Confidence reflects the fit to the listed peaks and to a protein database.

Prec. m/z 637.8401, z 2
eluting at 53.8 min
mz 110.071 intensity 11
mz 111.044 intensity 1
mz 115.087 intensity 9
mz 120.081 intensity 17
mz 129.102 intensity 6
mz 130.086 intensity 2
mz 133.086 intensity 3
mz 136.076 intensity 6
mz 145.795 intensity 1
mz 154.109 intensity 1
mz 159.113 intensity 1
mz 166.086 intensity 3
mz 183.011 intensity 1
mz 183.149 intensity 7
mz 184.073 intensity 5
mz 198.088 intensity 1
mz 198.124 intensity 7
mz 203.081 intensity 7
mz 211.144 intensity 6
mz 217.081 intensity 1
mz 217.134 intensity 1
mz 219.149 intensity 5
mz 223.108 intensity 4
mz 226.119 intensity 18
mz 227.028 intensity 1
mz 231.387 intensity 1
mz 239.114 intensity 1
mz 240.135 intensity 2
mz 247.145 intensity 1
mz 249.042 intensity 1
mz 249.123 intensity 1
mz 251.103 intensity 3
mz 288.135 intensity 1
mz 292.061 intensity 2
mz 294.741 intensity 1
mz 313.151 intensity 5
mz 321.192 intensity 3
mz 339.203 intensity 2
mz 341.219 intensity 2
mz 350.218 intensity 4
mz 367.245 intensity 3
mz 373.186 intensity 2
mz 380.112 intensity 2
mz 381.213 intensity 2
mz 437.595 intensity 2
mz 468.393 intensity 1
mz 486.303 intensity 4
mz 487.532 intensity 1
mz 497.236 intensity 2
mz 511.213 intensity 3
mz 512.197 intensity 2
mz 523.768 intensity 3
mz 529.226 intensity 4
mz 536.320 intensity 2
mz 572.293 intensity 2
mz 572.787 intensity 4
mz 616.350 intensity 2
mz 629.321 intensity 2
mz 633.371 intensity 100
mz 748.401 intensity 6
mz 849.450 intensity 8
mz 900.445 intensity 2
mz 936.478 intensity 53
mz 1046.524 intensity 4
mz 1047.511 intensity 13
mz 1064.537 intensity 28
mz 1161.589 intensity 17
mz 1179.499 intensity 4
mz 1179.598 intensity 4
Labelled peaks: y5+ (633.371) | y8+ (936.478) | y9+ (1064.537) | internal PQ (226.119) | F immonium (120.081) | y10+ (1161.589) | y9-NH3+ (1047.511) | y7+ (849.450) | internal PQ-CO (198.124) | a2+ (183.149) | y6+ (748.401) | b2+ (211.144) | internal PQS (313.151) | internal PQSTD (529.226) | y10-NH3++ (572.787) | y9-H2O+ (1046.524) | internal PLR (367.245) | y1+ (166.086) | b3-H2O+ (321.192) | y9-H2O++ (523.768) | precursor-NH3++ (629.321) | y10-H2O++ (572.293) | y5-NH3+ (616.350) | y4+ (536.320) | b3+ (339.203) | y2-H2O+ (249.123) | internal TD (217.081)
First choice: LPQSTDPLRTF (prob. 99%)
Modifications: none
Chemical formula: C57H91N15O18
Theoretical neutral mass: 1273.6667 Da
Bonds covered: 8 of 10
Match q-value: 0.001
Protein's organism: Homo sapiens
Precursor neutral mass: 1273.666 Da
Stretches of unproven order: L8-T10

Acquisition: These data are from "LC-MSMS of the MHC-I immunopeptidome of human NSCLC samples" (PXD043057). This sample is of Homo sapiens origin. The sample: material: lung tumor tissue; clinical group: non-small cell lung carcinoma; extract: MHC class I immunoprecipitation (W6/32), eluted peptides. Was there a digestion step? No, the peptides were measured without protease treatment. Run on orbitrap.